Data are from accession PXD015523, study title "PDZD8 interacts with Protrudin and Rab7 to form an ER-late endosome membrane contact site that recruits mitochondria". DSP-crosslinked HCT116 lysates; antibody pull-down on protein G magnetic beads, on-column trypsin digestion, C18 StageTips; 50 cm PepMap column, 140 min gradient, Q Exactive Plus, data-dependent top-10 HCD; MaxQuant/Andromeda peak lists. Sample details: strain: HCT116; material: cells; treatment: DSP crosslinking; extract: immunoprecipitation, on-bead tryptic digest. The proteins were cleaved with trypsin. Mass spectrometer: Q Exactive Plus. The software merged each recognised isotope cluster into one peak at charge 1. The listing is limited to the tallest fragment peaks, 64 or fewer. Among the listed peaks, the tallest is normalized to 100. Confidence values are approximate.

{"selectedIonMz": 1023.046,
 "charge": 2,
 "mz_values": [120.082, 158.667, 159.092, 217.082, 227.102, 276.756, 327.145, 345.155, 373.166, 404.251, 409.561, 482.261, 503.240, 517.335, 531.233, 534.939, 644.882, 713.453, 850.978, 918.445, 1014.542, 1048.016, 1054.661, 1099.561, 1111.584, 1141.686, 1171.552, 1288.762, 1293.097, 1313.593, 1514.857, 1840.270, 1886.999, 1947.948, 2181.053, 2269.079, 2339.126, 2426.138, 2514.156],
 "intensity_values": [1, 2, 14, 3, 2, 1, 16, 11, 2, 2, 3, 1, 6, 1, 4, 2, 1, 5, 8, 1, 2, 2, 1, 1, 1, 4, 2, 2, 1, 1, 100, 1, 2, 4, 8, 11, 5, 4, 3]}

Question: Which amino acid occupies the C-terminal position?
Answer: K, that is, lysine.

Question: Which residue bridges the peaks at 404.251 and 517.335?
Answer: For a gap of 113.084, the match is leucine or isoleucine (L/I), with residue mass 113.084.

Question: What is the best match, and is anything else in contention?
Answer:
1. ASWWPEFSVNKPVIGSLK (99%)

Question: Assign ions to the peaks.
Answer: 120.08 immonium F, 159.09 immonium W, 227.10 int PE, 327.15 b_3-H2O, 345.16 b_3, 373.17 int WW, 404.25 y_4, 503.24 a_4, 517.34 y_5, 531.23 b_4, 644.88 y_12(2+), 713.45 y_7, 850.98 y_15(2+), 1014.54 precursor-NH3(2+), 1054.66 y_10, 1141.69 y_11, 1288.76 y_12, 1514.86 y_14, 1887.00 y_16